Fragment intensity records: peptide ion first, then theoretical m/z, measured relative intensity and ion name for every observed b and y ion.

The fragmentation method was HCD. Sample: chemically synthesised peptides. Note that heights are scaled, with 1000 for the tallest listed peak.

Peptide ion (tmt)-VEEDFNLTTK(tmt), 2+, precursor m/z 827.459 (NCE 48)
  m_z:702.3508; relInt:1000; annotation:b4
  m_z:329.2386; relInt:560; annotation:b1
  m_z:458.2812; relInt:440; annotation:b2
  m_z:376.2757; relInt:360; annotation:y1
  m_z:587.3238; relInt:230; annotation:b3
  m_z:477.3234; relInt:210; annotation:y2
  m_z:963.4621; relInt:200; annotation:b6
  m_z:578.3711; relInt:160; annotation:y3
  m_z:849.4192; relInt:140; annotation:b5
  m_z:691.4551; relInt:60; annotation:y4
  m_z:805.4981; relInt:30; annotation:y5
  m_z:952.5665; relInt:30; annotation:y6
  m_z:1076.5461; relInt:20; annotation:b7

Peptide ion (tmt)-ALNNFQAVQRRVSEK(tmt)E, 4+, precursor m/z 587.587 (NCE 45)
  m_z:301.2073; relInt:1000; annotation:b1
  m_z:528.3343; relInt:764; annotation:b3
  m_z:414.2914; relInt:618; annotation:b2
  m_z:642.3773; relInt:618; annotation:b4
  m_z:505.3183; relInt:164; annotation:y2
  m_z:721.3929; relInt:127; annotation:y4
  m_z:789.4457; relInt:91; annotation:b5
  m_z:820.4614; relInt:73; annotation:y5
  m_z:148.0604; relInt:55; annotation:y1
  m_z:634.3609; relInt:55; annotation:y3
  m_z:488.7849; relInt:36; annotation:y6^2+
  m_z:683.0464; relInt:36; annotation:y15^3+
  m_z:686.3884; relInt:36; annotation:b10^2+
  m_z:715.9175; relInt:36; annotation:y10^2+
  m_z:326.1924; relInt:18; annotation:y6^3+
  m_z:680.3989; relInt:18; annotation:y9^2+
  m_z:779.9468; relInt:18; annotation:y11^2+
  m_z:917.5042; relInt:18; annotation:b6
  m_z:967.5239; relInt:18; annotation:y14^2+

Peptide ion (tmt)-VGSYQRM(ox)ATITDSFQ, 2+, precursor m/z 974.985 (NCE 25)
  m_z:784.9006; relInt:1000; annotation:b12^2+
  m_z:901.9509; relInt:364; annotation:b14^2+
  m_z:329.2386; relInt:273; annotation:b1
  m_z:828.4167; relInt:273; annotation:b13^2+
  m_z:147.0764; relInt:182; annotation:y1
  m_z:294.1448; relInt:91; annotation:y2
  m_z:597.2515; relInt:91; annotation:y5
  m_z:676.8633; relInt:91; annotation:b10^2+

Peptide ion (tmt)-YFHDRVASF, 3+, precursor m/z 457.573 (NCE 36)
  m_z:474.7481; relInt:1000; annotation:b5^2+
  m_z:393.2336; relInt:880; annotation:b1
  m_z:166.0863; relInt:770; annotation:y1
  m_z:540.3019; relInt:760; annotation:b2
  m_z:694.3519; relInt:430; annotation:y6
  m_z:792.3878; relInt:300; annotation:b4
  m_z:559.8008; relInt:280; annotation:b7^2+
  m_z:524.2823; relInt:260; annotation:b6^2+
  m_z:396.6975; relInt:170; annotation:b4^2+
  m_z:253.1183; relInt:160; annotation:y2
  m_z:579.3250; relInt:150; annotation:y5
  m_z:603.3169; relInt:150; annotation:b8^2+
  m_z:677.3608; relInt:120; annotation:b3
  m_z:831.4108; relInt:120; annotation:y7
  m_z:339.1841; relInt:110; annotation:b3^2+
  m_z:416.2090; relInt:40; annotation:y7^2+
  m_z:948.4889; relInt:40; annotation:b5

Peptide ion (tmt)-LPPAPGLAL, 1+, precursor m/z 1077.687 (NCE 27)
  m_z:735.4399; relInt:1000; annotation:y8
  m_z:608.3969; relInt:190; annotation:b4
  m_z:343.2543; relInt:130; annotation:b1
  m_z:470.2973; relInt:80; annotation:y5
  m_z:440.3070; relInt:40; annotation:b2
  m_z:946.5923; relInt:40; annotation:b8
  m_z:875.5552; relInt:30; annotation:b7
  m_z:638.3872; relInt:20; annotation:y7
  m_z:541.3344; relInt:10; annotation:y6

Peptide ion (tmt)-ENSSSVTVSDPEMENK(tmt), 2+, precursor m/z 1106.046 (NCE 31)
  m_z:976.4971; relInt:1000; annotation:y6
  m_z:1235.5953; relInt:780; annotation:b10
  m_z:1178.5560; relInt:220; annotation:y8
  m_z:833.4202; relInt:170; annotation:b6
  m_z:934.4679; relInt:160; annotation:b7
  m_z:1033.5364; relInt:150; annotation:b8
  m_z:1378.6721; relInt:130; annotation:y10
  m_z:734.3518; relInt:120; annotation:b5
  m_z:490.3187; relInt:110; annotation:y2
  m_z:750.4017; relInt:80; annotation:y4
  m_z:1277.6245; relInt:80; annotation:y9
  m_z:376.2757; relInt:70; annotation:y1
  m_z:359.2128; relInt:60; annotation:b1
  m_z:647.3198; relInt:60; annotation:b4
  m_z:1091.5240; relInt:60; annotation:y7
  m_z:1120.5684; relInt:60; annotation:b9
  m_z:619.3613; relInt:50; annotation:y3
  m_z:1477.7406; relInt:50; annotation:y11
  m_z:1564.7726; relInt:50; annotation:y12
  m_z:560.2878; relInt:40; annotation:b3
  m_z:1461.6907; relInt:40; annotation:b12
  m_z:1721.7737; relInt:30; annotation:b14
  m_z:473.2557; relInt:20; annotation:b2

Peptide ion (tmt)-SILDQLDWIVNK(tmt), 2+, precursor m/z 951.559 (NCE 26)
  m_z:658.3973; relInt:1000; annotation:b4
  m_z:1014.5669; relInt:880; annotation:b7
  m_z:888.5505; relInt:830; annotation:y5
  m_z:1244.7201; relInt:590; annotation:y8
  m_z:490.3187; relInt:430; annotation:y2
  m_z:589.3871; relInt:430; annotation:y3
  m_z:1003.5774; relInt:290; annotation:y6
  m_z:899.5400; relInt:260; annotation:b6
  m_z:430.2863; relInt:240; annotation:b2
  m_z:543.3704; relInt:240; annotation:b3
  m_z:1313.7302; relInt:230; annotation:b9
  m_z:376.2757; relInt:220; annotation:y1
  m_z:1412.7987; relInt:210; annotation:b10
  m_z:702.4711; relInt:200; annotation:y4
  m_z:786.4559; relInt:200; annotation:b5
  m_z:1200.6462; relInt:180; annotation:b8
  m_z:1359.7469; relInt:180; annotation:y9
  m_z:1472.8311; relInt:150; annotation:y10
  m_z:1116.6615; relInt:130; annotation:y7
  m_z:317.2022; relInt:120; annotation:b1
  m_z:1526.8416; relInt:80; annotation:b11